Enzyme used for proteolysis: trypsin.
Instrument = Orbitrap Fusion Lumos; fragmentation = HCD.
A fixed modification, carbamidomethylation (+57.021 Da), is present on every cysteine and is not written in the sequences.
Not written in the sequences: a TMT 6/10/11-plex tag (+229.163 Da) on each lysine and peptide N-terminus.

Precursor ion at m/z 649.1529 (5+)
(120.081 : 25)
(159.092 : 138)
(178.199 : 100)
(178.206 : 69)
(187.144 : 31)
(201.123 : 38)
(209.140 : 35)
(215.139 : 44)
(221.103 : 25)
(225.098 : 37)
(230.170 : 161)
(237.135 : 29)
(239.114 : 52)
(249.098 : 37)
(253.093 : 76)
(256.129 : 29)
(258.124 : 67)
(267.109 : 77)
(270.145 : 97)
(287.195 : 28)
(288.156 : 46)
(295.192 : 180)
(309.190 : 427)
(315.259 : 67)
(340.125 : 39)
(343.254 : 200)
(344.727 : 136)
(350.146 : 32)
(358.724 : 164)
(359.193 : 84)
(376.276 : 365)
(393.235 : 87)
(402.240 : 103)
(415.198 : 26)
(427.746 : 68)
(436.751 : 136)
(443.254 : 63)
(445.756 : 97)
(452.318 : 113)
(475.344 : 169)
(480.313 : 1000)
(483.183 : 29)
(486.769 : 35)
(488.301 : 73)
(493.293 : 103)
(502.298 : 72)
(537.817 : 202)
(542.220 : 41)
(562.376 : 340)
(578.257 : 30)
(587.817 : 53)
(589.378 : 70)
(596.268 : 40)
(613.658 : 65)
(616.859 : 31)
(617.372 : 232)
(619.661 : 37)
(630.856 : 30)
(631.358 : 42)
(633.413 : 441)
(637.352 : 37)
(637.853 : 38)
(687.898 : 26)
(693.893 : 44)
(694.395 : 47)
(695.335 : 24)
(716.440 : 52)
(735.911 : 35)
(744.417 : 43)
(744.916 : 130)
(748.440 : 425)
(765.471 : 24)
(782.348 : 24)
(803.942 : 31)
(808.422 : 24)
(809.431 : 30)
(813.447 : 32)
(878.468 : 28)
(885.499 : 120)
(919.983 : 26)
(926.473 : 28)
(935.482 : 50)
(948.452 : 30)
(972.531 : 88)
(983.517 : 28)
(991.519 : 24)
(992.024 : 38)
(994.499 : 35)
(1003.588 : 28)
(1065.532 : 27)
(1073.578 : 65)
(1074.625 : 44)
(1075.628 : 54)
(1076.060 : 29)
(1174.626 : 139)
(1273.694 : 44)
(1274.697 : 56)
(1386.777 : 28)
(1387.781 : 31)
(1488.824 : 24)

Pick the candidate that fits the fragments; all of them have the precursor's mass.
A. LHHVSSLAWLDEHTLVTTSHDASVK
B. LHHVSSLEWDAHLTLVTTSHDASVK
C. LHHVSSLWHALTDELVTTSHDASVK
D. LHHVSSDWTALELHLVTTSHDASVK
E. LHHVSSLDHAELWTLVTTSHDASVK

The answer is LHHVSSLAWLDEHTLVTTSHDASVK, option A. A count of matched b and y ions gives 34 for A, 27 for B, 26 for C, 24 for D and 27 for E.

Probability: 99%
Ion assignments:
y(1): 376.28
y(2): 475.34
y(3): 562.38
y(4): 633.41
y(5): 748.44
y(6): 885.50
y(6)++: 443.25
y(7): 972.53
y(7)++: 486.77
y(8): 1073.58
y(9): 1174.63
y(9)++: 587.82
y(10): 1273.69
y(10)++: 637.35
y(11): 1386.78
y(11)++: 693.89
y(12)++: 744.42
y(16)++: 991.52
b(1): 343.25
b(2): 480.31
b(3): 617.37
b(3)++: 309.19
b(4): 716.44
b(4)++: 358.72
b(5)++: 402.24
b(6)++: 445.76
b(7): 1003.59
b(7)++: 502.30
b(8): 1074.63
b(8)++: 537.82
b(9)++: 630.86
b(11): 1488.82
b(11)++: 744.92
b(12)++: 809.43
y(13)-H2O++: 803.94
y(15)-NH3++: 926.47
b(5)-H2O++: 393.24
b(6)-H2O++: 436.75
b(7)-H2O++: 493.29
b(11)-H2O++: 735.91
a(1): 315.26
a(2): 452.32
a(3): 589.38
internal TL-CO: 187.14
internal SL: 201.12
internal HV-CO: 209.14
internal TL: 215.14
internal HT-H2O: 221.10
internal SH: 225.10
internal HV: 237.14
internal HT: 239.11
internal EH-H2O: 249.10
internal HD: 253.09
internal AW: 258.12
internal EH: 267.11
internal SSL-H2O: 270.15
internal SSL: 288.16
internal SHD: 340.13
internal SSLA: 359.19
internal WLD: 415.20
internal DEHT: 483.18
imm W: 159.09
cleaved tag: 230.17
b(9)++ M+1: 631.36
y(10)++ M+1: 637.85
y(11)++ M+1: 694.40
y(16)++ M+1: 992.02
b(8) M+1: 1075.63
y(10) M+1: 1274.70
y(11) M+1: 1387.78